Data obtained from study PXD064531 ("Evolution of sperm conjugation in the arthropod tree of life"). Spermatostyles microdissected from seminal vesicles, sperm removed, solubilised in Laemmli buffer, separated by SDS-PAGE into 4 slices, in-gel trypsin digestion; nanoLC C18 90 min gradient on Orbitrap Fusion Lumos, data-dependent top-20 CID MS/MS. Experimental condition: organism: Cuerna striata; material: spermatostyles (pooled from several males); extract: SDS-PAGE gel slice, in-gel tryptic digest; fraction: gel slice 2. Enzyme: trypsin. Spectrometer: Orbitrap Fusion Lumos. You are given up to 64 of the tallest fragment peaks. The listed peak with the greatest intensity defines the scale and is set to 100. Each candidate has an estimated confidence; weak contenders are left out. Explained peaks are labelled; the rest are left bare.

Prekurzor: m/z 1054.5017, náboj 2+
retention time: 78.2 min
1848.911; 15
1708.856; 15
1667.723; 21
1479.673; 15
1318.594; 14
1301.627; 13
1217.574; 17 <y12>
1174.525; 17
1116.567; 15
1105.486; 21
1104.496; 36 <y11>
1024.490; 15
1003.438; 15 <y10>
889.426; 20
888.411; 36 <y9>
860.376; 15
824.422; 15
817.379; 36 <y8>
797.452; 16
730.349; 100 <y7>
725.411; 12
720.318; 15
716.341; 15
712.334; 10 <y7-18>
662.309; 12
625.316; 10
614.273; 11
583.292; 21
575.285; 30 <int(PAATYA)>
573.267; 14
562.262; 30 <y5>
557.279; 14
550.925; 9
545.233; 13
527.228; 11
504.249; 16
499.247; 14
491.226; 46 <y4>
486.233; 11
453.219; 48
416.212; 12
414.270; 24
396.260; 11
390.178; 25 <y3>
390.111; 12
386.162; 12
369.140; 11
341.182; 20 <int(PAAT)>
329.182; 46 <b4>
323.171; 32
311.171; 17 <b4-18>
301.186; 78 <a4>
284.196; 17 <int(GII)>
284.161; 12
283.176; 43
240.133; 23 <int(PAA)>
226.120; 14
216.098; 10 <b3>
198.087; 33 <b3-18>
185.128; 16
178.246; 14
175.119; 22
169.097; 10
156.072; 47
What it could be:
  GTGIISTC(cam)TITDASPAATYAH, probability 0.99
Modifications: carbamidomethylation on C8
Calculated mass: 2106.9892 Da
Error: -0.2 ppm
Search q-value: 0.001
Measured neutral mass: 2106.989 Da
Peptide ends: one end was not made by the enzyme